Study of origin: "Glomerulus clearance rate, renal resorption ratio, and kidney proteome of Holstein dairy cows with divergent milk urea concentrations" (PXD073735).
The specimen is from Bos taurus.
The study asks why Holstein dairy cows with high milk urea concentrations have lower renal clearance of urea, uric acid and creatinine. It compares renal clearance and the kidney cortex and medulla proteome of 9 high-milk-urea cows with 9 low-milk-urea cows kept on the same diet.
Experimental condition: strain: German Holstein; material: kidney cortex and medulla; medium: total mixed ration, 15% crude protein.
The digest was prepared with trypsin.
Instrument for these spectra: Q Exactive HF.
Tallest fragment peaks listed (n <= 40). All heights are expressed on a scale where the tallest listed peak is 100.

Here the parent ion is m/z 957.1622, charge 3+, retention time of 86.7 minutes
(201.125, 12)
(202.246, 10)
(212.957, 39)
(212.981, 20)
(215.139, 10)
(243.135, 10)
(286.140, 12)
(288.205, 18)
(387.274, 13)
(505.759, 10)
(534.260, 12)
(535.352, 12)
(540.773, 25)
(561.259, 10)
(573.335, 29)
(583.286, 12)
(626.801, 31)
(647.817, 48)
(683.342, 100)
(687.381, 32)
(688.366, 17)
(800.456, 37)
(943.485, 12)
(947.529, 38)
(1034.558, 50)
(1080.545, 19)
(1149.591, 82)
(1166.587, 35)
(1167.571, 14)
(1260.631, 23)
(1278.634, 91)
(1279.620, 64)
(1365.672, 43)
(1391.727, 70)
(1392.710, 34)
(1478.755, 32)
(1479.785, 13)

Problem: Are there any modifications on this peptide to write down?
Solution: Yes, it carries deamidation on N17.

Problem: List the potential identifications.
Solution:
* LGDPAEYAHLVQAIIEN[+0.9840]SFLNGEVIR	confident

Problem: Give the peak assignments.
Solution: 215.139 -> IE-CO internal, 243.135 -> IE internal, 286.140 -> b3, 288.205 -> y2, 387.274 -> y3, 534.260 -> b10^2, 573.335 -> y5, 647.817 -> b12^2, 683.342 -> b13^2, 687.381 -> y6, 800.456 -> y7, 947.529 -> y8, 1034.558 -> y9, 1149.591 -> y10, 1166.587 -> b11, 1260.631 -> y11-H2O, 1278.634 -> y11, 1365.672 -> b13, 1391.727 -> y12, 1478.755 -> b14

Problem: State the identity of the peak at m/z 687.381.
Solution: The peak at m/z 687.381 is assigned to y6, which represents the last 6 residues (NGEVIR), charge 1+.

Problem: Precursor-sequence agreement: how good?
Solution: Theory gives m/z 957.1625; the error is then -0.3 ppm.